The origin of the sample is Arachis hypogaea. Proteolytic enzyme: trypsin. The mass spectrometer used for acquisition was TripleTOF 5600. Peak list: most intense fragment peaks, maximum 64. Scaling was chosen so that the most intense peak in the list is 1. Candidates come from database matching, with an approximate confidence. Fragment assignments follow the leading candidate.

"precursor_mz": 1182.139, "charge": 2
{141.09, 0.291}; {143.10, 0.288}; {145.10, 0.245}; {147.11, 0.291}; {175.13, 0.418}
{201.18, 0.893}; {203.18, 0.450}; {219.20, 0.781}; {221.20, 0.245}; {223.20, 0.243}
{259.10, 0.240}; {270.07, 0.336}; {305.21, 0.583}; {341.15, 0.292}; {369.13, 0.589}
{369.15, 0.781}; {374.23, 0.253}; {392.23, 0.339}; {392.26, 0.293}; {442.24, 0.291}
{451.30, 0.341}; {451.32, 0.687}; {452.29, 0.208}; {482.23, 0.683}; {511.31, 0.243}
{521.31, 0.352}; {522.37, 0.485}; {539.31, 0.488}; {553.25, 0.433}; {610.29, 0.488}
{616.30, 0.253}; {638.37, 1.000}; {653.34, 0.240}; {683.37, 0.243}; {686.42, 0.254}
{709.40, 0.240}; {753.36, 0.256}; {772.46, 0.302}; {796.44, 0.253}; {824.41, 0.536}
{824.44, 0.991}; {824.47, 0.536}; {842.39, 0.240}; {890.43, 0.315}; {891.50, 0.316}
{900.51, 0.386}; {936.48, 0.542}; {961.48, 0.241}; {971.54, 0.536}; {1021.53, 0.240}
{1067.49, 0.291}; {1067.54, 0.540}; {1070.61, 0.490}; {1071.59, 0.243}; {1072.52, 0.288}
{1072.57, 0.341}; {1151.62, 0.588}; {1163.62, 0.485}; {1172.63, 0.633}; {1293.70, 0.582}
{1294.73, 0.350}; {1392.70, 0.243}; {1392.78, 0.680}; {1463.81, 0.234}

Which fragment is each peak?
451.32	y1 +K(itraq8)
772.46	y4 +SYA
900.51	y5 +Q
971.54	y6 +A
1070.61	y7 +V
539.31	b2 +(itraq8)-SF
638.37	b3 +V
824.44	b5 +AD
1067.54	b8 +GGE
1293.70	b10 +LL
1392.78	b11 +V
1463.81	b12 +A
511.31	a2
305.21	cleaved tag

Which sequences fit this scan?
  (itraq8)-SFVADGGELLVAQSYAK(itraq8) | 0.99

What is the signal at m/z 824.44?
Ion: b5. m/z: 824.44. Corresponds to the first 5 residues (SFVAD), charge 1+.